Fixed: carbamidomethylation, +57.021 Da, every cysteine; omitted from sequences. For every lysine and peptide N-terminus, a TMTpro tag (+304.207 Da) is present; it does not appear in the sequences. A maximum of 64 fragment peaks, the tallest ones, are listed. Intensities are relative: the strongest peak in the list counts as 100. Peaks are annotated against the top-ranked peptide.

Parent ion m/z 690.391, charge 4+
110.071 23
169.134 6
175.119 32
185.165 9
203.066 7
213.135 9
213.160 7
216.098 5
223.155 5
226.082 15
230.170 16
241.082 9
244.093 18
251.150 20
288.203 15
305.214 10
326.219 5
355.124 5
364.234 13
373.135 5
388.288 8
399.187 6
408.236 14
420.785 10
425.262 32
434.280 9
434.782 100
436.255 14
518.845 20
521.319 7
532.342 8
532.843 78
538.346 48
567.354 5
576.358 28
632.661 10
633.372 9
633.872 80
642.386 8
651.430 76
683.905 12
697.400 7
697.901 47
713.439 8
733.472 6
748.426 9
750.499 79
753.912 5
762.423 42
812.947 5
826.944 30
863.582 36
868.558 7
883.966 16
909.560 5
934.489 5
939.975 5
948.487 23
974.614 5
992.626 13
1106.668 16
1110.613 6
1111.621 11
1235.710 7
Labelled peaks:
y1 +R: 175.119
y2 +L: 288.203
y3 +H: 425.262
y3++: 213.135
y4 +L: 538.346
y5 +I: 651.430
y5++: 326.219
y6 +V: 750.499
y7 +L: 863.582
y8 +E: 992.626
y9 +N: 1106.668
y10 +E: 1235.710
b1 +M: 436.255
b2 +K: 868.558
b2++: 434.782
b4++ +PV: 532.843
b5++ +S: 576.358
b6++ +D: 633.872
b7++ +Q: 697.901
b8++ +E: 762.423
b9++ +E: 826.944
b10++ +N: 883.966
b11++ +E: 948.487
y3-NH3: 408.236
y4-NH3: 521.319
y6-NH3: 733.472
y8-H2O: 974.614
b5-H2O++: 567.354
b8-NH3++: 753.912
b11-NH3++: 939.975
int LV-CO: 185.165
int SD: 203.066
int LV: 213.160
int DQ-CO: 216.098
int LH-CO: 223.155
int DQ: 244.093
int LH: 251.150
int DQE-H2O: 355.124
int ILH: 364.234
int DQE: 373.135
int PVSD: 399.187
H immonium: 110.071
tag ion: 305.214
Interpretation: MKPVSDQEENELVILHLR 0.99
Molecular formula: C109[13C]14H206N28[15N]4O36S; Calculated monoisotopic mass: 2757.5344 Da; Intensity explained: 84%; Source protein: TBC1 domain family member 4 (TBC1D4, O60343); Location: 502-519; Organism: Homo sapiens; Residues the ladder does not order: P3-V4

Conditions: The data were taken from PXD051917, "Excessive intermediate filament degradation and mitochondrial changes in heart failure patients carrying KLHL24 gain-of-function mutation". The biological source of the sample is Homo sapiens. The study asks how a gain-of-function mutation in the ubiquitin ligase adaptor KLHL24 causes heart failure. It compares patient-derived induced pluripotent stem cell cardiomyocytes carrying the mutation with gene-repaired isogenic controls by TMT proteomics, and patient left ventricle tissue with control tissue by label-free proteomics. Cardiomyocytes were lysed in SDS, reduced, alkylated, digested with trypsin, labelled with TMTpro, pooled and split into 20 high-pH fractions. FFPE heart tissue was digested label-free. Both were run on nanoLC C18 with Orbitrap Exploris 480 DDA. Enzymatic digestion was performed using trypsin. Data were collected with HCD fragmentation on Orbitrap Exploris 480.